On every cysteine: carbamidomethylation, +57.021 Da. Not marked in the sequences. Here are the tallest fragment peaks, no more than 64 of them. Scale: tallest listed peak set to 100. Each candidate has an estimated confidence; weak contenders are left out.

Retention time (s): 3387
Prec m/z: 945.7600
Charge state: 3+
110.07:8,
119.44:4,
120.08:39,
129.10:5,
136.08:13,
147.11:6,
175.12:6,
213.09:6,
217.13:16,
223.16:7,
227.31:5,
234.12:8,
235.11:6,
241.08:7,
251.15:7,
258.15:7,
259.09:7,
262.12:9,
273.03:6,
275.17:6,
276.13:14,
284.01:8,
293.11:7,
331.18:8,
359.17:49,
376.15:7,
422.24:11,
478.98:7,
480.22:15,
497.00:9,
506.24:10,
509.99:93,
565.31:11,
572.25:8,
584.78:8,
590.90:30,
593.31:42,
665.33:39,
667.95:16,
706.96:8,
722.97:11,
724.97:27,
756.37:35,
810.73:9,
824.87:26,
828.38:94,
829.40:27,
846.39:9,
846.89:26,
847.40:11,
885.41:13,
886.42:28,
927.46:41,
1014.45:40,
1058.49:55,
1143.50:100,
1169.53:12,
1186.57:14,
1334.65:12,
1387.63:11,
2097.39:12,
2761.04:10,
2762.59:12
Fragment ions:
m/z 147.11: y1
m/z 275.17: y2
m/z 422.24: y3
m/z 665.33: y5
m/z 828.38: y6
m/z 927.46: y7
m/z 1058.49: y8
m/z 1186.57: y9
m/z 846.89: y13++
m/z 251.15: b2
m/z 480.22: b4
m/z 593.31: b5
m/z 756.37: b6
m/z 885.41: b7
m/z 1014.45: b8
m/z 1143.50: b9
m/z 572.25: b9++
m/z 1387.63: b11
m/z 129.10: y1-H2O
m/z 258.15: y2-NH3
m/z 1169.53: y9-NH3
m/z 584.78: y9-H2O++
m/z 223.16: a2
m/z 565.31: a5
m/z 241.08: EE-H2O internal
m/z 259.09: EE internal
m/z 276.13: FQ internal
m/z 359.17: QMV internal
m/z 506.24: FQMV internal
m/z 110.07: H immonium
m/z 120.08: F immonium
m/z 136.08: Y immonium
Candidates, best first:
1. HLNDIYEEEPFN[+0.9840]FQMVYNEFQK | 0.85
2. HLNDIYEEEPFNFQ[+0.9840]MVYNEFQK | 0.10
3. HLNDIYEEEPFNFQMVYNEFQK via the M+1 peak | 0.05
Modifications: deamidation on N12
Chemical formula: C130H179N29O41S
Intensity explained: 63%
Bonds covered: 16 of 21
Observed mass: 2834.258 Da

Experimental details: Sampled organism(s): Homo sapiens. For digestion, trypsin was used. Fragmented by HCD.